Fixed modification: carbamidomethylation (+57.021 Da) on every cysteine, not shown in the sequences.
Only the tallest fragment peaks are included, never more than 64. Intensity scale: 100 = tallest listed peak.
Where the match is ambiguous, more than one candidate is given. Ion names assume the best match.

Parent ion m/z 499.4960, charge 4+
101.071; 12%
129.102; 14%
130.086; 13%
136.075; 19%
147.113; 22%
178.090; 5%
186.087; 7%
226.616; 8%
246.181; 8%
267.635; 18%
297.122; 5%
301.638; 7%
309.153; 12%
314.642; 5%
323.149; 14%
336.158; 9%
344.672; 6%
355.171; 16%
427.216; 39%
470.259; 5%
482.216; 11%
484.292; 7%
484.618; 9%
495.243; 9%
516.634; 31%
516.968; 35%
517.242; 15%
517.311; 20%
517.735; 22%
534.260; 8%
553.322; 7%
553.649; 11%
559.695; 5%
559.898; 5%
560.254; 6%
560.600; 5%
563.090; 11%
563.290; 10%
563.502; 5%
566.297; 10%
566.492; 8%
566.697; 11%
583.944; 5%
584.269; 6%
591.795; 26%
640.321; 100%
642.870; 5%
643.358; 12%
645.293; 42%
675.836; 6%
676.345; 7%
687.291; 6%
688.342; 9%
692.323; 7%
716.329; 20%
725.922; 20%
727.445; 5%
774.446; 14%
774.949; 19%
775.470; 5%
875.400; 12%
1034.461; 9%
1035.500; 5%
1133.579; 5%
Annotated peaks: 640.32: y12^2+, 645.29: b6, 427.22: y12^3+, 591.80: y11^2+, 147.11: y1, 716.33: b7, 129.10: y1-H2O, 323.15: b6^2+, 130.09: y1-NH3, 875.40: b17^2+, 101.07: Imm-Q, 563.29: y10^2+, 495.24: precursor-NH3^4+, 246.18: y2, 560.25: b16^3+, 675.84: y13^2+
What it could be:
- STRGDQAPGHDREAEAAVK | fairly high, 90%
Modified residues: none
Chemical formula: C80H131N29O31
Monoisotopic mass: 1993.9566 Da
Explained intensity: 42%
Bond coverage: 7 of 18
From protein: Synaptotagmin-like protein 1 (SYTL1, Q8IYJ3)
Taxon: Homo sapiens
Precursor neutral mass: 1993.955 Da

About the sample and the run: Material from Homo sapiens was analysed. The protein sample was treated with trypsin for digestion. The method of fragmentation was HCD.